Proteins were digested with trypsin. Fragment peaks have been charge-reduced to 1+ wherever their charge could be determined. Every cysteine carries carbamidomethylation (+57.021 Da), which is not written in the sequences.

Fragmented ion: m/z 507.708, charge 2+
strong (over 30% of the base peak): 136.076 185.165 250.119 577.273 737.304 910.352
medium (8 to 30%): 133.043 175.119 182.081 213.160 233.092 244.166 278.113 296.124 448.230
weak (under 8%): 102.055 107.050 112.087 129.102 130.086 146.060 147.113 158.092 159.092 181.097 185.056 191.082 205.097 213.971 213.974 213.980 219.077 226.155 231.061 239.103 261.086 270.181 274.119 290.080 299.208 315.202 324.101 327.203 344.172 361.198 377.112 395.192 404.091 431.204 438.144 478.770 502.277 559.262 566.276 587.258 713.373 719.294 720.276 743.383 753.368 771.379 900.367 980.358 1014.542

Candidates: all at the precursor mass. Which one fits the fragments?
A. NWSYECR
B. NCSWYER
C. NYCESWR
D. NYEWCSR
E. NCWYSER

Option: C; peptide: NYCESWR. Matches (b and y ions) = 2 for A, 2 for B, 8 for C, 4 for D and 2 for E.

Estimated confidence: near certain
Peak identities:
y1+ 175.119
y2+ 361.198
y3+ 448.230
y4+ 577.273
y5+ 737.304
y6+ 900.367
b2+ 278.113
b3+ 438.144
y1-NH3+ 158.092
y2-NH3+ 344.172
y3-NH3+ 431.204
y4-H2O+ 559.262
y5-H2O+ 719.294
y5-NH3+ 720.276
b2-NH3+ 261.086
a2+ 250.119
internal SW 274.119
internal CE 290.080
internal YC 324.101
internal CES 377.112
imm(E) 102.055
imm(R-NH3) 112.087
imm(C(cam)) 133.043
imm(Y) 136.076
imm(W) 159.092